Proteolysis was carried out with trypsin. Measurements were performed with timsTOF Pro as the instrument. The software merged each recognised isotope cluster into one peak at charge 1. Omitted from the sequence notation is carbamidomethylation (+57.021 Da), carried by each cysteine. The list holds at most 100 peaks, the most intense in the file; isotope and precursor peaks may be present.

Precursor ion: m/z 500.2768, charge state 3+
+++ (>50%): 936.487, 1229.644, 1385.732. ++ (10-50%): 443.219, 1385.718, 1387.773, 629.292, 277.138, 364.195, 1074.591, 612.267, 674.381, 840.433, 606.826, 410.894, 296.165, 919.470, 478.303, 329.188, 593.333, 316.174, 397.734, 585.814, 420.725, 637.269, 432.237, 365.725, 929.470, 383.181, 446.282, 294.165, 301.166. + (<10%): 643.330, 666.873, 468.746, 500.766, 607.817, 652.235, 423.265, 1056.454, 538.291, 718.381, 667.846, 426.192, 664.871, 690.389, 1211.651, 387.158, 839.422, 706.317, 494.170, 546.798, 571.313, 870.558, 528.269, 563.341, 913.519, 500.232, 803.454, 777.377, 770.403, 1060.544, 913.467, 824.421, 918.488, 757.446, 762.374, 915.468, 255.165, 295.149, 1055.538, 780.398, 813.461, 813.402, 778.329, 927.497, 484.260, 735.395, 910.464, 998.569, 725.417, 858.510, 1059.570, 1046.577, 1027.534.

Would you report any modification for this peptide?
No, there is none to report.

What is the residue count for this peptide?
Residue count: 12.

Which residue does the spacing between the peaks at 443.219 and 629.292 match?
The residue matching the gap of 186.073 is tryptophan (W), residue mass 186.079.

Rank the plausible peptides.
LGVHRPPLWMHR - almost certain

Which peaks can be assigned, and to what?
y2-H2O 294.165, y2-NH3 295.149, y3-NH3 426.192, y3 443.219, y7++ 468.746, y8-NH3++ 538.291, y8++ 546.798, b5 563.341, b10-NH3++ 585.814, y4-NH3 612.267, y4 629.292, b7 757.446, internal-PPLWMH 762.374, y7-NH3 919.470, y7 936.487, y9 1229.644, y11 1385.732

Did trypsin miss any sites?
Missed cleavages: none.

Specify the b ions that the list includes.
b5 and b7.

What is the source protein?
Cylicin-2 (Cylc2, A0A571BEE2), residues 67 to 78.